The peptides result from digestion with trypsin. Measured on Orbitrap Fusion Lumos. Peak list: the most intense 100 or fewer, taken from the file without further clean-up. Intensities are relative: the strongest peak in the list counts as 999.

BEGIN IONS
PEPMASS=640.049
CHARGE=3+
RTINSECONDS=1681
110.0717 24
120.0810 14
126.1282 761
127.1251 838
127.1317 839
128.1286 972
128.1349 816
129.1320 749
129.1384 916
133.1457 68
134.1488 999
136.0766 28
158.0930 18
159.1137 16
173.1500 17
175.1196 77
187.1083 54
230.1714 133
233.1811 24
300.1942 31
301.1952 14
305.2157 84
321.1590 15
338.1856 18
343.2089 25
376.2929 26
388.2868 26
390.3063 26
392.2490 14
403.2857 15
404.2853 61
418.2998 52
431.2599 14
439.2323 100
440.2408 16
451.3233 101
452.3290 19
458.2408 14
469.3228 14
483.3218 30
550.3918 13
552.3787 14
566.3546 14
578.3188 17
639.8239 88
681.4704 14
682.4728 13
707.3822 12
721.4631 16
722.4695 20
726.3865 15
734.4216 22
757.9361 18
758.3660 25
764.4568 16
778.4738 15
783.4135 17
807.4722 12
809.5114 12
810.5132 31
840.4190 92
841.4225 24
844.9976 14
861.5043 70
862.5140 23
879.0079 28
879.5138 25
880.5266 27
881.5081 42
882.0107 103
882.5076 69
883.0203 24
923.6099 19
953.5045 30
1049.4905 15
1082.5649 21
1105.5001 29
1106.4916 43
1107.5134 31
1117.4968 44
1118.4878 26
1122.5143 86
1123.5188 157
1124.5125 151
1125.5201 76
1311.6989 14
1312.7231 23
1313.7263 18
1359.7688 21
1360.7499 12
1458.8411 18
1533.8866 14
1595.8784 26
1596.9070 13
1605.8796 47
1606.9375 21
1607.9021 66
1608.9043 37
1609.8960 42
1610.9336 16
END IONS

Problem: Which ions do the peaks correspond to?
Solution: 451.3233 is y1, 566.3546 is y2, 726.3865 is y3, 783.4135 is y4, 840.4190 is y5, 953.5045 is y6, 1082.5649 is y7, 757.9361 is y8^2, 404.2853 is b1, 483.3218 is b3^2, 734.4216 is b8^2, 376.2929 is a1, 305.2157 is tag ion, 126.1282 is reporter ion, 127.1251 is reporter ion, 127.1317 is reporter ion, 128.1286 is reporter ion, 128.1349 is reporter ion, 129.1320 is reporter ion, 129.1384 is reporter ion, 133.1457 is reporter ion, 134.1488 is reporter ion, 452.3290 is y1 M+1, 841.4225 is y5 M+1

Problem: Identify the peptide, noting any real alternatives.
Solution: [+304.2071]-VK[+304.2071]ELGGC[+57.0215]DK[+304.2071], very high, 99%

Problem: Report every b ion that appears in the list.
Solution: b1, b3 and b8.

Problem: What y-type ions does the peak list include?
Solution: y1, y2, y3, y4, y5, y6, y7 and y8.